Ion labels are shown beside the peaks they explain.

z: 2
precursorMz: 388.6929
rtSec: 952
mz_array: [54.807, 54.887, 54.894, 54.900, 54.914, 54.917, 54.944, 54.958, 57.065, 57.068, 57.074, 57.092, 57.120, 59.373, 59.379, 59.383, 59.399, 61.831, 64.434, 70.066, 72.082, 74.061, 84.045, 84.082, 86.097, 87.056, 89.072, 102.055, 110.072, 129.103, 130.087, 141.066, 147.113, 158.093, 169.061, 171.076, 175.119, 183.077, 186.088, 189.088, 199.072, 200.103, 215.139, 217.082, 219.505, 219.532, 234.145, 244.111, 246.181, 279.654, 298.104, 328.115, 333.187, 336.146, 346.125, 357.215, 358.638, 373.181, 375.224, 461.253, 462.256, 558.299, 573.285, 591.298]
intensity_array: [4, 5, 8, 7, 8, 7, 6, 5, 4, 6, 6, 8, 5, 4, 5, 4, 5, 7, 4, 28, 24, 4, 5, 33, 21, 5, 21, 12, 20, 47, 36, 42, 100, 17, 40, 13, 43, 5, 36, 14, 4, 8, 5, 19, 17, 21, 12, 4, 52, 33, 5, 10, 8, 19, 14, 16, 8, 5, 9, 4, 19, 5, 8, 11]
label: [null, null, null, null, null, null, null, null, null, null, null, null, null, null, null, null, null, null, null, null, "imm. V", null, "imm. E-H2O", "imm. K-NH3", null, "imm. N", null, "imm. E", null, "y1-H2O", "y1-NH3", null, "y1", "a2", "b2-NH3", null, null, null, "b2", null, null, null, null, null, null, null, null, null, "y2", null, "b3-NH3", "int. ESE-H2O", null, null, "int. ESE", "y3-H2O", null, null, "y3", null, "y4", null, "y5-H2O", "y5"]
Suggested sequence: ANESEVK [0.99]
Formula: C31H53N9O14
Monoisotopic mass: 775.3712 Da
Error: +0.1 ppm
Matched intensity: 50%
Cleavages seen: 5 of 6
From protein: Heat shock protein 26 (Hsp26, P02517)
Organism: Drosophila melanogaster
Precursor neutral mass: 775.371 Da

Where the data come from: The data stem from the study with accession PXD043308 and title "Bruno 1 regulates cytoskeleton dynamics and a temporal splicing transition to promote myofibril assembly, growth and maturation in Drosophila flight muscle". Derived from Drosophila melanogaster. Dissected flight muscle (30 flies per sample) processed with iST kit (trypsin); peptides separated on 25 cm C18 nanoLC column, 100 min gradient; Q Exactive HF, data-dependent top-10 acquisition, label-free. The sample: material: flight muscle. Peptides were generated by digestion with trypsin. Which instrument and fragmentation? Q Exactive HF and HCD.